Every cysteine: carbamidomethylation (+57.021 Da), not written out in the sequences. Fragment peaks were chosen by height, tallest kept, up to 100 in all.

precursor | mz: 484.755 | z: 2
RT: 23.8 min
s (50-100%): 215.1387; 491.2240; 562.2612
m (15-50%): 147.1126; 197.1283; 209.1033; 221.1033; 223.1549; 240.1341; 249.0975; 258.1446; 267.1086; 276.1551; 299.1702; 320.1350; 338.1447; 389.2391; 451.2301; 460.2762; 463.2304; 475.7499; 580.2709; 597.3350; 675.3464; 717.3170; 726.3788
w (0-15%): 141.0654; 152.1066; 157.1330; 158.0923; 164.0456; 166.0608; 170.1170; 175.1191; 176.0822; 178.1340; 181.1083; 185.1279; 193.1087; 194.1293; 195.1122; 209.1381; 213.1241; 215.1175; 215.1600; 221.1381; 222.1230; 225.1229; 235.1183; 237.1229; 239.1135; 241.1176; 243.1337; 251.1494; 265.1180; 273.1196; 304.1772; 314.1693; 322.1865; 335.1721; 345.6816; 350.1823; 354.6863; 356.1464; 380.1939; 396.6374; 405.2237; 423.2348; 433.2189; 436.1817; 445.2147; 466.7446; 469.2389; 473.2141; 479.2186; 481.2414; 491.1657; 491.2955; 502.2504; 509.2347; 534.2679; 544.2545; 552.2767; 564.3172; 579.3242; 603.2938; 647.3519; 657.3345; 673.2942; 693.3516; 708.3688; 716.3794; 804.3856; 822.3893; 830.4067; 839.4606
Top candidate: ELEHALEK (confident, 99%)
PTMs: none
Molecular formula: C42H69N11O15
Theoretical neutral mass: 967.4975 Da
Cleavages seen: 7 of 7
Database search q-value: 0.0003
Source protein: Porphobilinogen deaminase (HMBS, P08397)
Location: 80-87
Species: Homo sapiens
Precursor neutral mass: 967.495 Da
Fragment annotation:
y1	147.1126
int(AL-CO)	157.1330
int(HA-CO)	181.1083
int(AL)	185.1279
int(HA)	209.1033
a2	215.1387
b2-H2O	225.1229
int(EH-CO)	239.1135
b2	243.1337
int(EH-H2O)	249.0975
y2-H2O	258.1446
int(EH)	267.1086
y2	276.1551
y5++	299.1702
int(ALE)	314.1693
int(EHA-H2O)	320.1350
int(HAL)	322.1865
int(EHA)	338.1447
y6-H2O++	354.6863
int(LEH)	380.1939
y3	389.2391
int(LEHA)	451.2301
y4	460.2762
precursor-H2O++	475.7499
a4	481.2414
b4-H2O	491.2240
b4	509.2347
a5	552.2767
b5-H2O	562.2612
y5-H2O	579.3242
b5	580.2709
y5	597.3350
b6-H2O	675.3464
b6	693.3516
y6-H2O	708.3688
y6	726.3788
b7-H2O	804.3856
y7	839.4606

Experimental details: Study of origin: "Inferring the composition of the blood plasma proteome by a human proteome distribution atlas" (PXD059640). The sample originates from Homo sapiens. Digest: trypsin. Measured on Q Exactive (HCD).